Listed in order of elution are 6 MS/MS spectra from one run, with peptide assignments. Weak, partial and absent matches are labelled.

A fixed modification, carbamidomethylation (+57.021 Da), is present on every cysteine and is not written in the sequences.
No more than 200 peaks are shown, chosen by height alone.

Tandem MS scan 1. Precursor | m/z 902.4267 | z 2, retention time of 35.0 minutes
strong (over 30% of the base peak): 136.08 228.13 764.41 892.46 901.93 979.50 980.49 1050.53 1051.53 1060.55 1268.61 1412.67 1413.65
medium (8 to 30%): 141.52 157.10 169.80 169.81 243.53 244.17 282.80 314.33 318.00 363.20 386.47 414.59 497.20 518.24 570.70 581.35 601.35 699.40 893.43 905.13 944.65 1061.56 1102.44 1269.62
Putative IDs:
1. VGAYGSSMASQYNSRPK with an M+1 precursor (confidence 0.99)
Bonds covered: 10 of 16 | Neutral mass: 1802.839 Da (M+1 peak)
Assignments:
136.08  imm Y
157.10  b(2)
228.13  b(3)
244.17  y(2)
601.35  y(5)
764.41  y(6)
892.46  y(7)
901.93  precursor²⁺
979.50  y(8)
1050.53  y(9)
1051.53  y(9) isotope
1268.61  y(11)
1412.67  y(13)

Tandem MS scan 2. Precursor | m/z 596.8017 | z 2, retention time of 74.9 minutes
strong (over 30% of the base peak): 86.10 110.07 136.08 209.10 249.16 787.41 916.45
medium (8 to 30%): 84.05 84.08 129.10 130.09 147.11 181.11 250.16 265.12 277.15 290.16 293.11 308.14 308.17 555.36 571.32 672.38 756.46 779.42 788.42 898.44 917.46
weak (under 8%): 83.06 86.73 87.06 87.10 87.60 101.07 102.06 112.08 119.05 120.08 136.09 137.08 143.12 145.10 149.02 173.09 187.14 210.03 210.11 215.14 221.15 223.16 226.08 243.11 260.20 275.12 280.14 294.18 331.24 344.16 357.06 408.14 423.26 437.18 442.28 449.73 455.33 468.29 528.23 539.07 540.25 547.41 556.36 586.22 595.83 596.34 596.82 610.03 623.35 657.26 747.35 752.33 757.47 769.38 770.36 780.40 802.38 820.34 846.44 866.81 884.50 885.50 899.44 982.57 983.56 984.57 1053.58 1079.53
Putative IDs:
1. IYEN(+0.98)GFHALK (confidence 0.99)
Bonds covered: 7 of 9 | Taxon: Helicobacter pylori | Neutral mass: 1191.589 Da
Assignments:
84.05  imm E-H2O
84.08  imm K-NH3
86.10  imm L/I
87.10  imm L/I isotope
102.06  imm E
110.07  imm H
120.08  imm F
129.10  y(1)-H2O
130.09  y(1)-NH3
136.08  imm Y
137.08  imm Y isotope
147.11  y(1)
181.11  int. HA-CO
209.10  int. HA
210.11  int. HA isotope
249.16  a(2)
250.16  a(2) isotope
260.20  y(2)
265.12  int. YE-CO
277.15  b(2)
293.11  int. YE
331.24  y(3)
408.14  int. YEN(+0.98)
449.73  y(8)-H2O²⁺
468.29  y(4)
672.38  y(6)
787.41  y(7)
788.42  y(7) isotope
898.44  y(8)-H2O
899.44  y(8)-H2O isotope
916.45  y(8)
917.46  y(8) isotope

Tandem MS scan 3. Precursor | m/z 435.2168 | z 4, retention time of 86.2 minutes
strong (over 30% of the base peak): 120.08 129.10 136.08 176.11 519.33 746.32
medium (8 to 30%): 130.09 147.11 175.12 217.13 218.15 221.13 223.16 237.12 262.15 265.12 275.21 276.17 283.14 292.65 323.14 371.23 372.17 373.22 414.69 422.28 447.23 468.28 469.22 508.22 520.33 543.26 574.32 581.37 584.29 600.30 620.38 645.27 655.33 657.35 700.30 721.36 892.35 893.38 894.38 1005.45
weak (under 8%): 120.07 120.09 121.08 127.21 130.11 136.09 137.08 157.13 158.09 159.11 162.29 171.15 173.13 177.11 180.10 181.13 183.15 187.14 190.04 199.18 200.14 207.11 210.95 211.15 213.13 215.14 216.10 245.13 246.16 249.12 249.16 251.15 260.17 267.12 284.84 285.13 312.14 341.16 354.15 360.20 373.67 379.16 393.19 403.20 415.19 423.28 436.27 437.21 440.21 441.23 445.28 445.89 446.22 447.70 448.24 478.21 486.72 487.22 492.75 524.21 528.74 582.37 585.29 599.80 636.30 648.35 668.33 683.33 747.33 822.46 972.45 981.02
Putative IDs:
1. APSFHIIN(-17.03)GYAHSNAR (confidence 0.70)
Neutral mass: 1736.838 Da
Assignments:
120.08  imm F
121.08  imm F isotope
136.08  imm Y
137.08  imm Y isotope
158.09  y(1)-NH3
175.12  y(1)
246.16  y(2)
292.65  y(5)²⁺
354.15  int. SFH-H2O
360.20  y(3)
372.17  int. SFH
393.19  y(14)⁴⁺
403.20  b(4)
445.89  y(12)³⁺
446.22  y(12)³⁺ isotope
447.23  y(4)
469.22  int. PSFH
478.21  y(9)-NH3²⁺
486.72  y(9)²⁺
487.22  y(9)²⁺ isotope
543.26  y(10)²⁺
584.29  y(5)
585.29  y(5) isotope
599.80  y(11)²⁺
655.33  y(6)
668.33  y(12)²⁺

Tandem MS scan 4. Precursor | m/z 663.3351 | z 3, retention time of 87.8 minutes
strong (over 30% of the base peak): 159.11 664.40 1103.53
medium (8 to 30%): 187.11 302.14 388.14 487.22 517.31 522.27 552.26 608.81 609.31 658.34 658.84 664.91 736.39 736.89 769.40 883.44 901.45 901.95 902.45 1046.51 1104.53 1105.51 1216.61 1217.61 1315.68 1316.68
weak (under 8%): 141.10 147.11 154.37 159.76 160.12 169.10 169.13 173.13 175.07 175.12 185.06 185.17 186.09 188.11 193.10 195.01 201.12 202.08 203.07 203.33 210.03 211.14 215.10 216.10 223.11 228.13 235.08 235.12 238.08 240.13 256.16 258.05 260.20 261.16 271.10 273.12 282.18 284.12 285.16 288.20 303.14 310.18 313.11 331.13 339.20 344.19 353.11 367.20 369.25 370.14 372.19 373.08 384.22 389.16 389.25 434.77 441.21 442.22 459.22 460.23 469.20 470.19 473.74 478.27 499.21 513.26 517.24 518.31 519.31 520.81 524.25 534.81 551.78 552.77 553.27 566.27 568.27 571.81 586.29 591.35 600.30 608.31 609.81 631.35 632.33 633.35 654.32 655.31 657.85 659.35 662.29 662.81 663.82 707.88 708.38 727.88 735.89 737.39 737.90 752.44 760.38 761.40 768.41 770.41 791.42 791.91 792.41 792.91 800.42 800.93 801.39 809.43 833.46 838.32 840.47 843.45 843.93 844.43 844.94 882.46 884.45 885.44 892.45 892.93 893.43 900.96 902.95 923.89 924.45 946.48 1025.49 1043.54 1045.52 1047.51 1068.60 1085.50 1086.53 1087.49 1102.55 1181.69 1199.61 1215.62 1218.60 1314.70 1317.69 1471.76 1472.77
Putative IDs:
1. SVDSQGVVIGYNHN(+0.98)QTLR (confidence 0.75)
2. SVDSQGVVIGYN(+0.98)HNQTLR (confidence 0.20)
The peaks do not settle the modification site.
Taxon: Helicobacter pylori | Neutral mass: 1986.983 Da
Assignments (top candidate):
159.11  a(2)
160.12  a(2) isotope
169.10  b(2)-H2O
175.07  int. DS-CO
175.12  y(1)
185.06  int. DS-H2O
186.09  int. QG
187.11  b(2)
188.11  b(2) isotope
203.07  int. DS
215.10  int. VD
216.10  int. SQ
256.16  int. GVV
273.12  int. SQG
284.12  b(3)-H2O
285.16  int. QGV
288.20  y(2)
302.14  b(3)
303.14  b(3) isotope
313.11  int. DSQ-H2O
331.13  int. DSQ
369.25  int. GVVI
372.19  int. SQGV
384.22  int. QGVV
389.25  y(3)
442.22  y(7)²⁺
499.21  b(5)-H2O
517.24  b(5)
517.31  y(4)
518.31  y(4) isotope
552.26  y(9)²⁺
552.77  y(9)²⁺ isotope
553.27  y(9)²⁺ 2nd isotope
600.30  y(10)-NH3²⁺
608.81  y(10)²⁺
609.31  y(10)²⁺ isotope
609.81  y(10)²⁺ 2nd isotope
632.33  y(5)
655.31  b(7)-H2O
658.34  y(11)²⁺
658.84  y(11)²⁺ isotope
659.35  y(11)²⁺ 2nd isotope
707.88  y(12)²⁺
708.38  y(12)²⁺ isotope
727.88  y(13)-NH3²⁺
736.39  y(13)²⁺
736.89  y(13)²⁺ isotope
737.39  y(13)²⁺ 2nd isotope
769.40  y(6)
770.41  y(6) isotope
791.42  y(14)-H2O²⁺
791.91  y(14)-NH3²⁺
800.42  y(14)²⁺
843.93  y(15)²⁺
844.43  y(15)²⁺ isotope
844.94  y(15)²⁺ 2nd isotope
883.44  y(7)
892.45  y(16)-H2O²⁺
892.93  y(16)-NH3²⁺
893.43  y(16)-NH3²⁺ isotope
901.45  y(16)²⁺
901.95  y(16)²⁺ isotope
902.45  y(16)²⁺ 2nd isotope
902.95  y(16)²⁺ 3rd isotope
1046.51  y(8)
1047.51  y(8) isotope
1085.50  y(9)-H2O
1103.53  y(9)
1104.53  y(9) isotope
1216.61  y(10)
1217.61  y(10) isotope
1218.60  y(10) 2nd isotope
1315.68  y(11)
1316.68  y(11) isotope
1317.69  y(11) 2nd isotope
1471.76  y(13)
1472.77  y(13) isotope

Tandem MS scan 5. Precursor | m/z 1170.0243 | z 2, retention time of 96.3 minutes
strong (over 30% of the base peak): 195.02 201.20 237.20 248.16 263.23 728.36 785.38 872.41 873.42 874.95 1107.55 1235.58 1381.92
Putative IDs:
1. APNGSNSQQGYQSFSGPGYYTK with an M+1 precursor (confidence 0.50)
2. APNGSDSQQGYQSFSGPGYYTK (confidence 0.05)
The evidence is split between these peptides.
Neutral mass: 2338.034 Da (M+1 peak)
Assignments (top candidate):
248.16  y(2)
728.36  y(6)
785.38  y(7)
872.41  y(8)
873.42  y(8) isotope

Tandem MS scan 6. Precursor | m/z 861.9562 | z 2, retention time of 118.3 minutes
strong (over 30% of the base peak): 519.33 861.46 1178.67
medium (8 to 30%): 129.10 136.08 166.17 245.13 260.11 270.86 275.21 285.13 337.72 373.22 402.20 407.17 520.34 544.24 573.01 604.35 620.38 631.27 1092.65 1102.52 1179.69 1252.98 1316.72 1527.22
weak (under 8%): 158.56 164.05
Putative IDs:
1. MQFHSSSALITPFKK with an M+1 precursor (confidence 0.99)
Bonds covered: 7 of 14 | Taxon: Helicobacter pylori | Neutral mass: 1721.898 Da (M+1 peak)
Assignments:
129.10  y(1)-H2O
245.13  int. PF
260.11  b(2)
275.21  y(2)
285.13  int. FH
373.22  int. PFK
407.17  b(3)
519.33  y(4)
520.34  y(4) isotope
544.24  b(4)
620.38  y(5)
631.27  b(5)
861.46  precursor²⁺
1102.52  b(10)
1178.67  y(11)

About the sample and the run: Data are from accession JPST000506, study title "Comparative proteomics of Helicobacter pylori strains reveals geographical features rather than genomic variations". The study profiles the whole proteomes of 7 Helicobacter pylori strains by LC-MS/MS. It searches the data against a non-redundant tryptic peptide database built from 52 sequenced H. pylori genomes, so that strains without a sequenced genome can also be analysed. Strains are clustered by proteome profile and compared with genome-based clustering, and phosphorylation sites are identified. The proteins were cleaved with trypsin.